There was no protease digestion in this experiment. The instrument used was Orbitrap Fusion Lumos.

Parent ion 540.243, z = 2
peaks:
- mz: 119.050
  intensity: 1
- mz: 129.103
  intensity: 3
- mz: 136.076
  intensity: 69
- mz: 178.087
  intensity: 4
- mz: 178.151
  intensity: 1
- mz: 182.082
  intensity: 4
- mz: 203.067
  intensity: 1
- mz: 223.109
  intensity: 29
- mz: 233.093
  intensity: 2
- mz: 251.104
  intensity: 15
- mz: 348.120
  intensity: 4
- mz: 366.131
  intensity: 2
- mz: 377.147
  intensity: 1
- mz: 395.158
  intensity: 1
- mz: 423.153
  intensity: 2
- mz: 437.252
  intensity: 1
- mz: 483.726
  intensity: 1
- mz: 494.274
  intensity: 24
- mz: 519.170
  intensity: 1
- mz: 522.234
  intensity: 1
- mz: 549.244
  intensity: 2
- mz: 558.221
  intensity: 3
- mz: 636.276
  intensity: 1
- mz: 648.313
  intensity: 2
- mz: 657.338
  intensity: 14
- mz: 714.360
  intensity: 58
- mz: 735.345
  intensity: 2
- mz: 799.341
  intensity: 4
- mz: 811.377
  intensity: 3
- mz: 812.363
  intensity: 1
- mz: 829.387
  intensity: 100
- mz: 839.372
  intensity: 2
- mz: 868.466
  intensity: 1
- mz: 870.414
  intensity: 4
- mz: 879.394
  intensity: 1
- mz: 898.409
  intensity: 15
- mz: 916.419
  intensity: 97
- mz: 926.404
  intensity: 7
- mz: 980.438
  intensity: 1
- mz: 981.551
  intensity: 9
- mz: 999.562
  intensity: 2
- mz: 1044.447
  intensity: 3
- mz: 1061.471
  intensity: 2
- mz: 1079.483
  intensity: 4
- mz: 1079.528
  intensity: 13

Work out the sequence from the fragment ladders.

Converting the precursor at m/z 540.243 (2+) to neutral mass gives 1078.471 Da.

The y series goes from the C-terminus, and its starting value is water plus a proton (19.018):
y1 182.082: +163.064 = Y
y3 437.252: +255.170 = a gap, perhaps R + V
y4 494.274: +57.022 = G
y5 657.338: +163.064 = Y
y6 714.360: +57.022 = G
y7 829.387: +115.027 = D
y8 916.419: +87.032 = S
Remaining mass between the last y ion and MH+: 163.06 = Y

From a start of one proton (1.007), the b ions read from the N-terminal end:
b2 251.104: +250.097 = a gap, perhaps C + F, or S + Y
b3 366.131: +115.027 = D
b4 423.153: +57.022 = G
b ion 799.341: +376.188 = a stretch that the mass alone does not identify
b ion 898.409: +99.068 = V
From the last b ion to the whole peptide (MH+, less water): 163.06 = Y

Given the precursor mass, the b ion at 799.341 and the y ion at 437.252 break bonds that are 156.11 apart: R

Record: peptide YSDGYGRVY, matched; mass 1078.472 Da, calculated.

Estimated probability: 99%
Marked peaks: immonium Y 136.076; y1 182.082; internal SD 203.067; a2 223.109; b2-H2O 233.093; b2 251.104; b3-H2O 348.120; b3 366.131; a4 395.158; b4 423.153; y3 437.252; y4 494.274; y5 657.338; y6 714.360; b7 799.341; y7-H2O 811.377; y7-NH3 812.363; y7 829.387; a8 870.414; b8 898.409; y8 916.419; parent 1079.483